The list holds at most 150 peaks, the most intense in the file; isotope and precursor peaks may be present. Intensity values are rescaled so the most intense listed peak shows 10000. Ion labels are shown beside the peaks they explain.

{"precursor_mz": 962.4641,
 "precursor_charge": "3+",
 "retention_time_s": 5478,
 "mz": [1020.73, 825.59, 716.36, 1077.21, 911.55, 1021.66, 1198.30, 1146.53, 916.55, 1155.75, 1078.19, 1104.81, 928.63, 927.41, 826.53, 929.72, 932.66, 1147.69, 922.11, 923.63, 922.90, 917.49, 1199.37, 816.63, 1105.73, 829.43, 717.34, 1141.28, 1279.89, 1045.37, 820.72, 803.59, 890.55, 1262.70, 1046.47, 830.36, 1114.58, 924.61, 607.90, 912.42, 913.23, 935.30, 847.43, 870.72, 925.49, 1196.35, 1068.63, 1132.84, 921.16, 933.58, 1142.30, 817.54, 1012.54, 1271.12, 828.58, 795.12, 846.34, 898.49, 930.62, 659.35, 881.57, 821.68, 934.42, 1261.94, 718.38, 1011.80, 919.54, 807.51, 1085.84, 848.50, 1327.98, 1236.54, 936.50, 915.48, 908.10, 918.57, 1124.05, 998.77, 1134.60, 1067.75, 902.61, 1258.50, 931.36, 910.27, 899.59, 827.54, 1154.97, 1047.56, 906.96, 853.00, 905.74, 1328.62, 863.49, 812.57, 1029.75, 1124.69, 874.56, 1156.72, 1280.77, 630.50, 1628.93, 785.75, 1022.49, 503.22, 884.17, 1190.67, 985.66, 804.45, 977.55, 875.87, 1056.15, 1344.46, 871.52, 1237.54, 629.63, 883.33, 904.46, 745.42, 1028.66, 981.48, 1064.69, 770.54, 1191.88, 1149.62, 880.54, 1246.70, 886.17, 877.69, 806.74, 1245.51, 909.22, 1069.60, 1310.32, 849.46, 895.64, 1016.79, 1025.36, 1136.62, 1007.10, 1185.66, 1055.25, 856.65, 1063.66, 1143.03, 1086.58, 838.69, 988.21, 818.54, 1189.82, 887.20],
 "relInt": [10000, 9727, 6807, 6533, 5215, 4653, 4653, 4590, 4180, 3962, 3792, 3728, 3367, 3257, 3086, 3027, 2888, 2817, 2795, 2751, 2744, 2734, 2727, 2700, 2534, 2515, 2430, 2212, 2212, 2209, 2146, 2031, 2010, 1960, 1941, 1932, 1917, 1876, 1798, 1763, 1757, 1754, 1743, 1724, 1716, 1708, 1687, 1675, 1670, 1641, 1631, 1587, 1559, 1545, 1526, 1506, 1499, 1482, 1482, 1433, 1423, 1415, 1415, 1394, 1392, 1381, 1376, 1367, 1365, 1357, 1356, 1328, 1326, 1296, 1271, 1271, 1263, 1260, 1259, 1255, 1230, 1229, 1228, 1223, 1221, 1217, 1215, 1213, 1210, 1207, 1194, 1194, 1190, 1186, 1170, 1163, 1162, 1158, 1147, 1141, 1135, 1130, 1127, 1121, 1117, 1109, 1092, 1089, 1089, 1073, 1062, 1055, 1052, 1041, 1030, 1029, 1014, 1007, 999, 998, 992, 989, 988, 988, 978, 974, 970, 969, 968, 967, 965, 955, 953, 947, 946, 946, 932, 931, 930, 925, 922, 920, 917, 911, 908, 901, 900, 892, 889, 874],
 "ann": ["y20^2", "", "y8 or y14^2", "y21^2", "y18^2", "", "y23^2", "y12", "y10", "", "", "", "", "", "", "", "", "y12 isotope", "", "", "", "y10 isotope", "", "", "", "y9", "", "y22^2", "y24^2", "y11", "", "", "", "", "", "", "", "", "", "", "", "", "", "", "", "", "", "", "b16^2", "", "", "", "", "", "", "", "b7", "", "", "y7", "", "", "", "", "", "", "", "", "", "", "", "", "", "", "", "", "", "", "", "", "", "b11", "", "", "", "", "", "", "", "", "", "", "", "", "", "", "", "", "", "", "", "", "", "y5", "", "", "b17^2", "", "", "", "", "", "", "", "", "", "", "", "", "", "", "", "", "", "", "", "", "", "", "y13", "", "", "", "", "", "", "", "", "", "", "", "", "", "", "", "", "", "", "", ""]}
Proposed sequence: TPEYNQIFAGDPVWVTESLGGVGVDGR, carrying a sodium ion in place of a proton (+21.982 Da) at an undetermined site
Confidence: 90%
Precursor neutral mass: 2884.370 Da

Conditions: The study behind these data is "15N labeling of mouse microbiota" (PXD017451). Sample details: organism: Mus musculus gut microbiota; material: stool; treatment: 15N-labelled diet; mixture: labelled sample plus unlabelled day 0 reference. Protease: trypsin. Instrument and fragmentation method: LTQ Orbitrap Elite, CID. Fragment masses are of low resolution, good to about 0.5 m/z.